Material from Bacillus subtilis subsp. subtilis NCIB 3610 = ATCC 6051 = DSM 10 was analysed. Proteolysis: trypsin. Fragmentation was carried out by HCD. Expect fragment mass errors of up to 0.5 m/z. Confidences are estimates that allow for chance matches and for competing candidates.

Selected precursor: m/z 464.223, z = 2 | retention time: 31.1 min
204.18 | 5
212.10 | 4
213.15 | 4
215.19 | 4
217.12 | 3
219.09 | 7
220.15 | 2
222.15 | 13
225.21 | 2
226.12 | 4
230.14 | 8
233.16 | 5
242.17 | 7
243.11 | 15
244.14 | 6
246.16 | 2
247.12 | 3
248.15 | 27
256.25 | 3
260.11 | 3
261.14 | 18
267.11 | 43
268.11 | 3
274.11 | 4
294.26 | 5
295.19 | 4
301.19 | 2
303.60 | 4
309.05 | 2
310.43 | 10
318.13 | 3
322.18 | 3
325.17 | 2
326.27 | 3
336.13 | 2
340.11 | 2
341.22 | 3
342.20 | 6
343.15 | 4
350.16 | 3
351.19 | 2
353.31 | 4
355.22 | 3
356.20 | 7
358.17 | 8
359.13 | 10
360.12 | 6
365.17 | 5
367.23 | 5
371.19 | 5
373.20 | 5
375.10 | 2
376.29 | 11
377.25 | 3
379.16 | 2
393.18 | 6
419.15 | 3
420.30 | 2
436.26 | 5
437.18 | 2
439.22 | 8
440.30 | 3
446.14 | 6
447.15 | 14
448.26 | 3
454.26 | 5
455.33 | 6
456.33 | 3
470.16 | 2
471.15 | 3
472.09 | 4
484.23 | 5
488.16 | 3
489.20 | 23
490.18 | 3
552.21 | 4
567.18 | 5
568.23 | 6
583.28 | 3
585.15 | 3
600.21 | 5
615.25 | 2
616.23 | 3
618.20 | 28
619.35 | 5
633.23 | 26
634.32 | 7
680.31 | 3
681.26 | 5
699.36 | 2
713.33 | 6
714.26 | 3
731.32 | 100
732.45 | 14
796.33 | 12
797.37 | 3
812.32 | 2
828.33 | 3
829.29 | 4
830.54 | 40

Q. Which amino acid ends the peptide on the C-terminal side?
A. Lysine, i.e. K.

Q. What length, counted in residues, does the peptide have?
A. 7 residues in total.

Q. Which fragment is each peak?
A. 261.14 -> y2, 447.15 -> y4, 633.23 -> y5, 796.33 -> y6, 568.23 -> b4, 243.11 -> y2-H2O, 615.25 -> y5-H2O, 616.23 -> y5-NH3, 267.11 -> a2, 448.26 -> y4 isotope, 634.32 -> y5 isotope, 797.37 -> y6 isotope

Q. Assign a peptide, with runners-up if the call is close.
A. MYWSVNK (confident, 98%)

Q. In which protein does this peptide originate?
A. Teichoic acid poly(glycerol phosphate) polymerase (tagF, P13485), residues 414 to 420.

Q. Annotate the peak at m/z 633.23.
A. m/z 633.23: y5, the last 5 residues (WSVNK), charge 1+.

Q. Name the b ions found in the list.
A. b4.

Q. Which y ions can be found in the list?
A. y2, y4, y5 and y6.